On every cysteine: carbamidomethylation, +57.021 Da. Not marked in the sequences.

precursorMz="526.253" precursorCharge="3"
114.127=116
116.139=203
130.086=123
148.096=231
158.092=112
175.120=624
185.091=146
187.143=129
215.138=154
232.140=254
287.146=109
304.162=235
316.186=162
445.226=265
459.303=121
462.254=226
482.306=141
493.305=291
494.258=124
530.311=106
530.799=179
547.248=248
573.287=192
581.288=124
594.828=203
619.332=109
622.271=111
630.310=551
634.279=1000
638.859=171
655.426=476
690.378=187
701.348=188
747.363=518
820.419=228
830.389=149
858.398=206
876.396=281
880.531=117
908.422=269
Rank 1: [Dimethyl]-SVTEQGAELSNEER
ID confidence: probable, 90%
Modified residues: dimethylation on the N-terminus
Theoretical neutral mass: 1575.7376 Da
Intensity explained: 50%
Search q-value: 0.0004
Neutral mass: 1575.737 Da
Fragment ions: 175.12 y1, 304.16 y2, 547.25 y4, 634.28 y5, 747.36 y6, 215.14 b2, 316.19 b3, 445.23 b4, 573.29 b5, 630.31 b6, 701.35 b7, 830.39 b8, 158.09 y1-NH3, 858.40 y7-H2O, 187.14 a2

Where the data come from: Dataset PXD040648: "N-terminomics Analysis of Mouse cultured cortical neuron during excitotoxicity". Species of origin: Mus musculus. Conditions of this sample: strain: C57BL/6; material: primary cortical neurons (embryonic, 7 days in vitro); medium: neurobasal medium with B27; extract: N-terminal peptide enrichment (TAILS); fraction: fraction 1. Enzymatic digestion was performed using trypsin. Acquisition: HCD on LTQ Orbitrap.